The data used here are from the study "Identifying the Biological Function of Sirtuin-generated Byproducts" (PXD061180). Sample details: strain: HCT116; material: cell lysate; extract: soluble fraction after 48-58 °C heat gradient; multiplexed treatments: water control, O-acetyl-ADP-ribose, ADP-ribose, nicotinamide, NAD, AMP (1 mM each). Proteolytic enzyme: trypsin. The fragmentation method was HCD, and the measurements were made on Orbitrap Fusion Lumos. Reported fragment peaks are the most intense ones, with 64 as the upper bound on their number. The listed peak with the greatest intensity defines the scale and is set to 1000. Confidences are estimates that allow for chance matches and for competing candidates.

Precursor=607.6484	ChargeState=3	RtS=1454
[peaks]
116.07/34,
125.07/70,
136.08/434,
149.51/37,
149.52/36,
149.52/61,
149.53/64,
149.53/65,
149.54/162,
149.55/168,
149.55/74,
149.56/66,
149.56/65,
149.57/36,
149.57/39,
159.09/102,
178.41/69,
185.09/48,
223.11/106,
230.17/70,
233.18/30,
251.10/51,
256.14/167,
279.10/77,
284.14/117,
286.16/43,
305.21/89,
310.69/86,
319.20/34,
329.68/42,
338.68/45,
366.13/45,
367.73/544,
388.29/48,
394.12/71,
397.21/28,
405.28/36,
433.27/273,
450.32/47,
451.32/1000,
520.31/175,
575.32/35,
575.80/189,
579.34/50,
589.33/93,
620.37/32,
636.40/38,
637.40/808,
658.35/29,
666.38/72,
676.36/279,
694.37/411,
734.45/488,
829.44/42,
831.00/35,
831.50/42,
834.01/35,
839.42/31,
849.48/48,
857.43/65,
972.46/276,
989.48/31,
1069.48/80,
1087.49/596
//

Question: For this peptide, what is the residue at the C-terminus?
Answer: The residue is lysine (K).

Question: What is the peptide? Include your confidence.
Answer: [TMTpro]-QSSSYDDPWK[TMTpro] [confident, 99%]

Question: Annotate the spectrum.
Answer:
ion	m/z
imm(Y)	136.08
imm(W)	159.09
internal SY-CO	223.11
internal SY	251.10
internal PW-CO	256.14
internal YD	279.10
internal PW	284.14
intact tag	305.21
y2-NH3^2+	310.69
y2^2+	319.20
internal SYD	366.13
y3^2+	367.73
internal YDD	394.12
a1	405.28
b1	433.27
y1	451.32
b2	520.31
a3	579.34
b3-H2O	589.33
y2-NH3	620.37
y2	637.40
a4	666.38
b4-H2O	676.36
b4	694.37
y3	734.45
a5	829.44
b5-H2O	839.42
y4	849.48
b5	857.43
b6	972.46
b7-H2O	1069.48
b7	1087.49

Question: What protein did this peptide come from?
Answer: RalBP1-associated Eps domain-containing protein 1 (REPS1, Q96D71), residues 271 to 280.

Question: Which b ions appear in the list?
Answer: b1, b2, b4, b5, b6 and b7.

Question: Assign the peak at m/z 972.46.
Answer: At m/z 972.46: b6, corresponding to the first 6 residues (QSSSYD), charge 1+.

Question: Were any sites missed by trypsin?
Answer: Zero.